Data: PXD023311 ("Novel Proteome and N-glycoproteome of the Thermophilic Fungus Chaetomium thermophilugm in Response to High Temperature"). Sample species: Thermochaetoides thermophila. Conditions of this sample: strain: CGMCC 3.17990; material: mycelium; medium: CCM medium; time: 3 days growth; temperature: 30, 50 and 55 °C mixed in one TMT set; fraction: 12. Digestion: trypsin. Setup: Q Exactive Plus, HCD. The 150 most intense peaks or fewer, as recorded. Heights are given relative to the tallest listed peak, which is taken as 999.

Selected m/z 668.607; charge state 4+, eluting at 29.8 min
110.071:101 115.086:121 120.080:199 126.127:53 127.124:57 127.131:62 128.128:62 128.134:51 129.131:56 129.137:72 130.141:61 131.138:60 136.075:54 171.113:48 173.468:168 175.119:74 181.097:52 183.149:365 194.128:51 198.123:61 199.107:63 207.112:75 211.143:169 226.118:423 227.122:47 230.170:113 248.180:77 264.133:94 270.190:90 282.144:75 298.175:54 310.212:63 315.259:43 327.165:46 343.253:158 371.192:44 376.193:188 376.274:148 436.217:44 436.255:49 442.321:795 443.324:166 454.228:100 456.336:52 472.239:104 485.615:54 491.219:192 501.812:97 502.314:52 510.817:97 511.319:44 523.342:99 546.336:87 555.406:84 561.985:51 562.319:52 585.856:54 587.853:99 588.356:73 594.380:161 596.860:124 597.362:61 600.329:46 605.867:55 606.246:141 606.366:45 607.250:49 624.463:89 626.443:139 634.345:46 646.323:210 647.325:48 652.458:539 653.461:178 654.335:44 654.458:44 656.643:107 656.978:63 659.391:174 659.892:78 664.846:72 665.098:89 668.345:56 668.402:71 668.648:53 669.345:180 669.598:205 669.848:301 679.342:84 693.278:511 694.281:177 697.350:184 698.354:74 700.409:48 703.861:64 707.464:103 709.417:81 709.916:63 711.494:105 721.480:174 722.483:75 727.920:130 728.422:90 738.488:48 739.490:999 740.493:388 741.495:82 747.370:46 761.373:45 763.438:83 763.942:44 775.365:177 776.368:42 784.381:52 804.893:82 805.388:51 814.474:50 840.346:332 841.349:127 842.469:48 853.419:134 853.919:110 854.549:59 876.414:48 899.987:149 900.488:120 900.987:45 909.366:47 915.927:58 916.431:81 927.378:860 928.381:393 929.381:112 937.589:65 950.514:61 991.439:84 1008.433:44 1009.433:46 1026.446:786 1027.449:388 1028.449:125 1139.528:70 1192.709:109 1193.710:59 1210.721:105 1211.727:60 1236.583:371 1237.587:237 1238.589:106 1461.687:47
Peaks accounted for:
m/z 175.119: y(1)
m/z 376.193: y(3)
m/z 491.219: y(4)
m/z 606.246: y(5)
m/z 693.278: y(6)
m/z 840.346: y(7)
m/z 927.378: y(8)
m/z 1026.446: y(9)
m/z 1139.528: y(10)
m/z 1236.583: y(11)
m/z 1461.687: y(13)
m/z 343.253: b(1)
m/z 442.321: b(2)
m/z 652.458: b(4)
m/z 739.490: b(5)
m/z 937.589: b(7)
m/z 1210.721: b(10)
m/z 909.366: y(8)-H2O
m/z 1008.433: y(9)-H2O
m/z 721.480: b(5)-H2O
m/z 1192.709: b(10)-H2O
m/z 315.259: a(1)
m/z 624.463: a(4)
m/z 711.494: a(5)
m/z 171.113: int PT-CO
m/z 181.097: int PT-H2O
m/z 183.149: int PL-CO
m/z 198.123: int PQ-CO
m/z 199.107: int PT
m/z 211.143: int PL
m/z 226.118: int PQ
m/z 298.175: int PLS
m/z 310.212: int VPL
m/z 327.165: int TPQ
m/z 371.192: int PTTA
m/z 436.255: int PQPI
m/z 472.239: int PTTAT
m/z 120.080: imm F
m/z 230.170: cleaved tag
m/z 126.127: reporter ion
m/z 127.124: reporter ion
m/z 127.131: reporter ion
m/z 128.128: reporter ion
m/z 128.134: reporter ion
m/z 129.131: reporter ion
m/z 129.137: reporter ion
m/z 130.141: reporter ion
m/z 131.138: reporter ion
m/z 227.122: int PQ iso1
m/z 443.324: b(2) iso1
m/z 607.250: y(5) iso1
m/z 653.461: b(4) iso1
m/z 694.281: y(6) iso1
m/z 722.483: b(5)-H2O iso1
m/z 740.493: b(5) iso1
m/z 741.495: b(5) iso2
m/z 841.349: y(7) iso1
m/z 928.381: y(8) iso1
m/z 929.381: y(8) iso2
m/z 1009.433: y(9)-H2O iso1
m/z 1027.449: y(9) iso1
m/z 1028.449: y(9) iso2
m/z 1193.710: b(10)-H2O iso1
m/z 1211.727: b(10) iso1
m/z 1237.587: y(11) iso1
m/z 1238.589: y(11) iso2
Sequence: [+229.1629]-LVPLSPTTATPQPIVSFSDDNSR
Estimated confidence: high
Formula: C115[13C]4H192N29[15N]O39
Monoisotopic mass: 2670.4068 Da
Intensity explained: 62%
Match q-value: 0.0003
From protein: Glucose-6-phosphate 1-epimerase (CTHT_0058850, G0SCY8)
Organism: Chaetomium thermophilum
Stretches of unproven order: P3-L4, P6-T7, T8-T10, P11-Q12, N21-S22